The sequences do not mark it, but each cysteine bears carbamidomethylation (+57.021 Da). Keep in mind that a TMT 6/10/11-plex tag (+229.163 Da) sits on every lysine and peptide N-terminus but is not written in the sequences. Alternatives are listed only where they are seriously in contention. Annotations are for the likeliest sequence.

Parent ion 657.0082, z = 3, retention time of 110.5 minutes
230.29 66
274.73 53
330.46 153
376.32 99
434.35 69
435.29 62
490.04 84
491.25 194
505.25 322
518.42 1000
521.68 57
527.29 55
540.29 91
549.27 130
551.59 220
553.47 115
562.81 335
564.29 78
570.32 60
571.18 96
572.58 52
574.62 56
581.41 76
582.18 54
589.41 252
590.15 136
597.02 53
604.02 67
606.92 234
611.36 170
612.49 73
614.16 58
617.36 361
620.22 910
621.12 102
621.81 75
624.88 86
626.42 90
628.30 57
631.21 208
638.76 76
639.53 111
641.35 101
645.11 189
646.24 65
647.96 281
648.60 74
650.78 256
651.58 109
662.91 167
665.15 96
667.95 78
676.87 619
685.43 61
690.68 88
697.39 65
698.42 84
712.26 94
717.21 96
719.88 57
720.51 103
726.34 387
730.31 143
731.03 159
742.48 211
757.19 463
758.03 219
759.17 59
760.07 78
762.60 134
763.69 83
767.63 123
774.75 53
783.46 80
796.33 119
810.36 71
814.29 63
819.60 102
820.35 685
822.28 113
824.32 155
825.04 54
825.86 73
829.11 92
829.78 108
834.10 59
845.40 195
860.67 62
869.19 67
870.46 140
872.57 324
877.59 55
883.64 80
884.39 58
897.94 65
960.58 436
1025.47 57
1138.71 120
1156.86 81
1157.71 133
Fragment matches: y4 = 518.42, y5 = 617.36, y6 = 730.31, y7 = 845.40, y8 = 960.58, y9(2+) = 549.27, y10(2+) = 606.92, y14(2+) = 822.28, b4 = 628.30, b5 = 757.19, b6 = 872.57, b7(2+) = 505.25, b8(2+) = 562.81, b9(2+) = 620.22, b10(2+) = 676.87, b11(2+) = 726.34, b13(2+) = 824.32, b14(2+) = 897.94, b5 iso1 = 758.03
Likeliest peptide: PAMVEDHDDLVPVFR
Probability correct: 99%
Modifications: only the fixed ones
Molecular formula: C85[13C]4H138N21[15N]O26S
Monoisotopic mass: 1967.9978 Da
Matched intensity: 43%
Cleavages seen: 11 of 14
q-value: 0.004
Protein match: Cilia- and flagella-associated protein 61 (PAPYR_197, A0ABQ8UVQ4)
Species: Paratrimastix pyriformis

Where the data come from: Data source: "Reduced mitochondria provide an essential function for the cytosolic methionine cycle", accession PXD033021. The sample material stems from Paratrimastix pyriformis. Cleaved with trypsin. Fragmentation by CID; spectra measured on Orbitrap Fusion. The fragment scans are low resolution (about ±0.5 m/z).